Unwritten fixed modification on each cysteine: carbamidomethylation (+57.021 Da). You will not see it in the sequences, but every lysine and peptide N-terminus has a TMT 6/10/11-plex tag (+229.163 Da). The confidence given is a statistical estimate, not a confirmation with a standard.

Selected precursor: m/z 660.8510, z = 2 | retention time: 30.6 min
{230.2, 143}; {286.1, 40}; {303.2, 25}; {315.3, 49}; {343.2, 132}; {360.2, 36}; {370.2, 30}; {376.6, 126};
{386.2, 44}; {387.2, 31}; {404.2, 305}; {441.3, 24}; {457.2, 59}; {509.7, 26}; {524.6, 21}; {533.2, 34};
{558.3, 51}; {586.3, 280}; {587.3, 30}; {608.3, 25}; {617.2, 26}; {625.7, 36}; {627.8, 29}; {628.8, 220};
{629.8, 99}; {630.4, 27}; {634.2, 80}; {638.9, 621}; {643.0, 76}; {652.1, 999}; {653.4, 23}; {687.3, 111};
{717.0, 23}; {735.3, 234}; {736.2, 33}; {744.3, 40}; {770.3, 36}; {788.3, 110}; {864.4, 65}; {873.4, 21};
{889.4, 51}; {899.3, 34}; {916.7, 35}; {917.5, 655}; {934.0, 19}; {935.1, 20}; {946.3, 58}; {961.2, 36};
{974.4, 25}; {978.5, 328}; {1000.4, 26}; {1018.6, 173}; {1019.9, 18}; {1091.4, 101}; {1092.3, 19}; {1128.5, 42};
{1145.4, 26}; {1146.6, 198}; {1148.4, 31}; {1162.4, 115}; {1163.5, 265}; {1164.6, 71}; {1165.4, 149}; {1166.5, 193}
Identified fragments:
303.2 → y2+
404.2 → y3+
533.2 → y4+
634.2 → y5+
735.3 → y6+
864.4 → y7+
978.5 → y8+
343.2 → b1+
457.2 → b2+
586.3 → b3+
687.3 → b4+
788.3 → b5+
917.5 → b6+
1018.6 → b7+
1146.6 → b8+
286.1 → y2-NH3+
386.2 → y3-H2O+
617.2 → y5-NH3+
1128.5 → b8-H2O+
315.3 → a1+
558.3 → a3+
889.4 → a6+
652.1 → precursor-H2O++
587.3 → b3+ iso1
736.2 → y6+ iso1
Peptide candidates:
  LNETTETQR: almost certain, 99%
PTMs: only the fixed ones
Theoretical neutral mass: 1319.6884 Da
Mass error: -0.7 ppm
Cleavages seen: 8 of 8
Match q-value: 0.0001
Source protein: Somatostatin receptor type 2 (Sstr2, P30875)
Location: 350-358

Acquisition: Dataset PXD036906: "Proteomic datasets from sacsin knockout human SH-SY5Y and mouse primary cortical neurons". Sampled organism(s): Mus musculus. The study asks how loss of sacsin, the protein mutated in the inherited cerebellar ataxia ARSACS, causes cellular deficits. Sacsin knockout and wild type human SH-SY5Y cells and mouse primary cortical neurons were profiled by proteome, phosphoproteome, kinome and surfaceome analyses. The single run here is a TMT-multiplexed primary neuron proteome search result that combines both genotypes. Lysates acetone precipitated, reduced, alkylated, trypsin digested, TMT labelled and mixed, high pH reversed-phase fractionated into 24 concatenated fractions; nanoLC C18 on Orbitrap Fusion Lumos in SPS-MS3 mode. The proteins had been digested by trypsin. MS2 fragmentation method: CID. MS2 resolution: low (0.5 m/z tolerance).